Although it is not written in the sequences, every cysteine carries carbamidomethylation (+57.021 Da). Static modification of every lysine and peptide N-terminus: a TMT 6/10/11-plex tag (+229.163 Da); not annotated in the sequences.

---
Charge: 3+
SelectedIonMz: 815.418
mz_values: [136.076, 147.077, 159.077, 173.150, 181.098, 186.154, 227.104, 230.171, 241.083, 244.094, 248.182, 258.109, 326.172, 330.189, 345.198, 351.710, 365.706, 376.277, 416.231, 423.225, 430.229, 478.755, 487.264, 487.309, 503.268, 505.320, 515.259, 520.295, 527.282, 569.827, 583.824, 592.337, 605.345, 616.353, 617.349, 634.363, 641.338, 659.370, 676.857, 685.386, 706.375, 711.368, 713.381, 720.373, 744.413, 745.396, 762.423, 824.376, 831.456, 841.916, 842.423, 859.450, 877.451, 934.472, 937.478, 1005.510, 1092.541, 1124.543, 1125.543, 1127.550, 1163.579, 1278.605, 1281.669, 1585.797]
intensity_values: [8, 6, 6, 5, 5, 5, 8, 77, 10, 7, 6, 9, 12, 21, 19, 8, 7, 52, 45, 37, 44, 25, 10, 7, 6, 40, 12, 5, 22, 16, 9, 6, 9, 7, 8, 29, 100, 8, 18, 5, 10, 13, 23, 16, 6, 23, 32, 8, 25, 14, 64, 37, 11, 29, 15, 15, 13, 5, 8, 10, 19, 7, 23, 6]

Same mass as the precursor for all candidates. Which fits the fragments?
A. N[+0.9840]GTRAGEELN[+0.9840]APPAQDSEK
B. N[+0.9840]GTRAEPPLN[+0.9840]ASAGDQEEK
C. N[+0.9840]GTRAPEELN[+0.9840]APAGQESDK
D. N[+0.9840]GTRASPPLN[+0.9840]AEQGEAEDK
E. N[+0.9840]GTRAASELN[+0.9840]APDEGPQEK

B: N[+0.9840]GTRAEPPLN[+0.9840]ASAGDQEEK. Ion types: b and y; matched: 8 for A, 26 for B, 7 for C, 9 for D and 7 for E.

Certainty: 99%
Peak identities:
  159.077 internal-GT
  227.104 internal-EP
  230.171 cleaved tag
  244.094 internal-DQ
  258.109 internal-QE
  326.172 internal-PLN[+0.9840]
  330.189 b4 2+
  345.198 b1
  365.706 b5 2+
  376.277 y1
  423.225 internal-PPLN[+0.9840]
  430.229 b6 2+
  478.755 b7 2+
  487.309 y2-H2O
  503.268 b3
  505.320 y2
  527.282 b8 2+
  583.824 b9 2+
  616.353 y3-H2O
  634.363 y3
  641.338 b10 2+
  659.370 b4
  676.857 b11 2+
  711.368 b12-H2O 2+
  713.381 b5-NH3
  720.373 b12 2+
  744.413 y4-H2O
  745.396 y4-NH3
  762.423 y4
  831.456 a6
  841.916 b15 2+
  842.423 b6-NH3
  859.450 b6
  877.451 y5
  934.472 y6
  1005.510 y7
  1092.541 y8
  1163.579 y9
  1278.605 y10
  1281.669 b10
  1585.797 y13